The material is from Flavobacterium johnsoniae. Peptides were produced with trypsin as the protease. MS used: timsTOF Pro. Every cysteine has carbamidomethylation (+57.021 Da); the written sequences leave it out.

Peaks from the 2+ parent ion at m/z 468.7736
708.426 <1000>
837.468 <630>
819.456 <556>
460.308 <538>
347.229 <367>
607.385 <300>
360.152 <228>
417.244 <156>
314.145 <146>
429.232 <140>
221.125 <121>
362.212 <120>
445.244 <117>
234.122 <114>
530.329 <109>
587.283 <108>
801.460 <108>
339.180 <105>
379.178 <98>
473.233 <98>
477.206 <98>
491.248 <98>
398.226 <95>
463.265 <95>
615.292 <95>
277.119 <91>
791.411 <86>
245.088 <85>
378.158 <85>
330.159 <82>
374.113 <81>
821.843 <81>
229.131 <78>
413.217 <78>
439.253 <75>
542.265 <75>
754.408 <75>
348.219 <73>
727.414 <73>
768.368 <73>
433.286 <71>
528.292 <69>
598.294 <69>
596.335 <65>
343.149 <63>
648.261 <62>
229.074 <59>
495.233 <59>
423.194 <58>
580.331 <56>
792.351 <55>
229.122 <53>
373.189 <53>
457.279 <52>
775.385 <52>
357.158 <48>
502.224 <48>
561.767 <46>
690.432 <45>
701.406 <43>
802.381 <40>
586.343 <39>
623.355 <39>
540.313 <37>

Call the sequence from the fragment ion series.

Precursor m/z 468.7736, charge 2+, neutral mass 935.533 Da.

The y ions, taken from the C-terminus, build up from water plus a proton (19.018):
y ion 347.229: +328.211 = unidentified residues
y ion 460.308: +113.079 = L/I
y ion 607.385: +147.077 = F
y ion 708.426: +101.041 = T
y ion 837.468: +129.042 = E
The gap from the last y ion to the whole peptide (MH+) is 99.07, which corresponds to V

b-ion ladder, read starting at the N-terminus, from a single proton (1.007):
b2 229.122: +228.115 = possibly D + L/I, or E + V (order not shown)
b3 330.159: +101.037 = T

Sequence with mass gaps: VETFL<gap 328.211>. Each L may be isoleucine.

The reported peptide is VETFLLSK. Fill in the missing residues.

328.211 Da is LSK, whose residues add up to 328.211.
The peptide's calculated mass is 935.533 Da.

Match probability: 0.99
Peaks accounted for:
229.122 b2
330.159 b3
347.229 y3
460.308 y4
491.248 int. ETFL
607.385 y5
690.432 y6-H2O
708.426 y6
819.456 y7-H2O
837.468 y7